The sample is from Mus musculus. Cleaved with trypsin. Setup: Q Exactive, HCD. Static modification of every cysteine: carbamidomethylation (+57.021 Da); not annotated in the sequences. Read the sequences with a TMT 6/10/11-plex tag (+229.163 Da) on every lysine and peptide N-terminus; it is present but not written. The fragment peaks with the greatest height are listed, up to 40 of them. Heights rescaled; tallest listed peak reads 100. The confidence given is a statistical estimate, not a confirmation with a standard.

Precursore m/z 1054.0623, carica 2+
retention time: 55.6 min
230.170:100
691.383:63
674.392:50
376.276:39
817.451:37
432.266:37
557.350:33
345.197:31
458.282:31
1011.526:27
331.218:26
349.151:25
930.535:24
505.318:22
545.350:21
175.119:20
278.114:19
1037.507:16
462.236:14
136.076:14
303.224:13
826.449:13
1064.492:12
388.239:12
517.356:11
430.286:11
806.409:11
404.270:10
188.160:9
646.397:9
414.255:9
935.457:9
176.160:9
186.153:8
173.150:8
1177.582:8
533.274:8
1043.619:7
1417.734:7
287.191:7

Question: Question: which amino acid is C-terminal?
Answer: Lysine (K)

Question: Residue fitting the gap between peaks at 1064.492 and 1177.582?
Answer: Spacing 113.090 -> leucine or isoleucine (L/I), residue mass 113.084.

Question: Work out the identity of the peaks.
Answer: {"y1": 376.28, "y2": 505.32, "y4": 691.38, "y5": 806.41, "y6": 935.46, "y7": 1064.49, "y8": 1177.58, "b1": 331.22, "b2": 432.27, "b3": 545.35, "b4": 674.39, "b5": 817.45, "b6": 930.54, "b7": 1043.62, "b2-H2O": 414.26, "a1": 303.22, "a2": 404.27, "a3": 517.36, "a4": 646.40, "whole tag": 230.17}

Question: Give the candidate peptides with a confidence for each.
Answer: TTLEE[+14.0157]LLEEDGEEK
Assignment confidence: 0.90

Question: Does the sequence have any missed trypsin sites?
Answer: Missed sites: 0.

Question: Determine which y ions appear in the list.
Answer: y1, y2, y4, y5, y6, y7 and y8.

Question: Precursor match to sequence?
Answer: Calc. m/z 1054.0566, error +5.5 ppm.